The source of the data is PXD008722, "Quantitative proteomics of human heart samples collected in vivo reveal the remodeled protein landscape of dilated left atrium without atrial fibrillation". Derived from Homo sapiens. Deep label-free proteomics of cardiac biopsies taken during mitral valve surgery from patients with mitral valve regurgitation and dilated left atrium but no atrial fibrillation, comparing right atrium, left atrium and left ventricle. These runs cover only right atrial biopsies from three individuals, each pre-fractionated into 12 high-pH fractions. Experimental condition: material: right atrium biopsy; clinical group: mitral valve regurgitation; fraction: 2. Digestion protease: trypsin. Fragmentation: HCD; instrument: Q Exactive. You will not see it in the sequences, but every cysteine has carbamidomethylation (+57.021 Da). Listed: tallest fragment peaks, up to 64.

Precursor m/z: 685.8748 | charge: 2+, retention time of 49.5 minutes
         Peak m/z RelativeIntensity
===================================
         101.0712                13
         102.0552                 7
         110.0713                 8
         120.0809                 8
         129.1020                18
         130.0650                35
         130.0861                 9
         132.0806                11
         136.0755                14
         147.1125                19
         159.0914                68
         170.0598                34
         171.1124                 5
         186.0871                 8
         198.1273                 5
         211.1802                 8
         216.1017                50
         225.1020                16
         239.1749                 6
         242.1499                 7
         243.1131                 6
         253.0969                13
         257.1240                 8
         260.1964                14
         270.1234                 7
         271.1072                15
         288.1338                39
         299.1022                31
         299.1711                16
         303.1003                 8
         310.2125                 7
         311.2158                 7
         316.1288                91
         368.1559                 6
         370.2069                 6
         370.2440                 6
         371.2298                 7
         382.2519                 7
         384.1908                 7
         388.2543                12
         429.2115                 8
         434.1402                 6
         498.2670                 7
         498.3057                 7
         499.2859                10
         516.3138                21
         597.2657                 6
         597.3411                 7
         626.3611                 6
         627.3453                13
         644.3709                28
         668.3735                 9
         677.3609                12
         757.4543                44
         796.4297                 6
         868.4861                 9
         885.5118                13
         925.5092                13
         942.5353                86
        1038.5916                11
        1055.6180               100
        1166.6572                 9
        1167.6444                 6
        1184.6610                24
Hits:
#1 WELGQLQQQLK [almost certain]
Mods: none
Monoisotopic mass: 1369.7354 Da
Explained intensity: 69%
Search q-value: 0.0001
From protein: Unconventional myosin-XVIIIb (MYO18B, Q8IUG5)
Residues: 1639-1649
Species: Homo sapiens
Order taken from the database: none
Peak annotations: 147.1125 y_1, 260.1964 y_2, 388.2543 y_3, 516.3138 y_4, 644.3709 y_5, 757.4543 y_6, 885.5118 y_7, 942.5353 y_8, 1055.6180 y_9, 1184.6610 y_10, 316.1288 b_2, 429.2115 b_3, 129.1020 y_1-18, 130.0861 y_1-17, 370.2440 y_3-18, 371.2298 y_3-17, 498.3057 y_4-18, 499.2859 y_4-17, 627.3453 y_5-17, 868.4861 y_7-17, 925.5092 y_8-17, 1038.5916 y_9-17, 1166.6572 y_10-18, 1167.6444 y_10-17, 597.2657 b_5-17, 288.1338 a_2, 677.3609 precursor-17^2, 171.1124 internal-LG, 186.0871 internal-GQ, 242.1499 internal-QL, 257.1240 internal-QQ, 299.1711 internal-LGQ, 370.2069 internal-QLQ, 498.2670 internal-QLQQ, 101.0712 imm. Q, 102.0552 imm. E, 159.0914 imm. W